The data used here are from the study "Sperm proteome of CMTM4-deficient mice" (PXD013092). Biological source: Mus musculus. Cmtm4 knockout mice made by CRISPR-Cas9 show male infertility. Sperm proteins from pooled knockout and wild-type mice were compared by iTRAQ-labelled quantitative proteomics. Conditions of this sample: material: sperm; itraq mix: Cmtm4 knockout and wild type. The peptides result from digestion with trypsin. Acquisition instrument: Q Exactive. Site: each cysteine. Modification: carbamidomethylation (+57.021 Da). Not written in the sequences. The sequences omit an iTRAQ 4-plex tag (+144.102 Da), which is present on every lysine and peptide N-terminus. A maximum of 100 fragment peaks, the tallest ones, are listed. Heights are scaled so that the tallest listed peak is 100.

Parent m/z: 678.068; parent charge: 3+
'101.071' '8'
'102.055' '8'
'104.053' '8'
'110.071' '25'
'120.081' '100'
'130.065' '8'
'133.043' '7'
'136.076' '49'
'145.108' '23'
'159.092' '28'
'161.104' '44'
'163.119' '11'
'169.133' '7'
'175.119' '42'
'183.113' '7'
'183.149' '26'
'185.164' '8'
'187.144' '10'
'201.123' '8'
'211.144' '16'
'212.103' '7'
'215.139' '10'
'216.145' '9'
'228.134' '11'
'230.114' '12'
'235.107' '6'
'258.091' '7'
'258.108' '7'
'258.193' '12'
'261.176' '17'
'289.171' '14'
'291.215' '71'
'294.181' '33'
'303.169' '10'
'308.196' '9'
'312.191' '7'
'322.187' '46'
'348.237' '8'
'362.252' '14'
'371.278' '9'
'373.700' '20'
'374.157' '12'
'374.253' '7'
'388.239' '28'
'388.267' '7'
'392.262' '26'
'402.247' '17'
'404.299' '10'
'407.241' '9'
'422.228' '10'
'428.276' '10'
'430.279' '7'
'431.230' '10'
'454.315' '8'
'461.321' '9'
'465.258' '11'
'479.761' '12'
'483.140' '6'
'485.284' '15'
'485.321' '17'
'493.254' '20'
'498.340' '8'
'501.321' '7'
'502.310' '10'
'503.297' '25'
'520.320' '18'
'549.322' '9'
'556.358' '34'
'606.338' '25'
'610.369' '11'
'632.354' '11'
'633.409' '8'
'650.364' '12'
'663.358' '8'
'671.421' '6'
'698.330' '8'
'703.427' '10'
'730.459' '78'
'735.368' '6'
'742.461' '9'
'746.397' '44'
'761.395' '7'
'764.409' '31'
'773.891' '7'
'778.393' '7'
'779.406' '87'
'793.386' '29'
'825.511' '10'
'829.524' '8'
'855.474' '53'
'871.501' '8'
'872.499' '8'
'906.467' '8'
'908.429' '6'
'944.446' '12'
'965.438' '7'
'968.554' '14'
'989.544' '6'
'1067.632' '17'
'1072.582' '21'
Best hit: GSLTFEPLTLVPIQTK, 99%
Modifications: only the fixed ones; Monoisotopic mass: 2031.1860 Da; Backbone bonds with an ion: 11 of 15; Protein match: Xaa-Pro aminopeptidase 1 (Xpnpep1, Q6P1B1); Precursor neutral mass: 2031.182 Da; Stretches of unproven order: G1-L3, P7-L8, T9-L10
Explained peaks: Imm-Q (101.071); Imm-E (102.055); Imm-F (120.081); tag ion (145.108); y1 (291.215); int. PLT-18 (294.181); int. PLT (312.191); a3 (374.253); y2 (392.262); b3 (402.247); b4-18 (485.284); y3-18 (502.310); b4 (503.297); y3 (520.320); b5-18 (632.354); y4 (633.409); b5 (650.364); y5 (730.459); b6-18 (761.395); b6 (779.406); y6 (829.524); b8 (989.544); b9-18 (1072.582)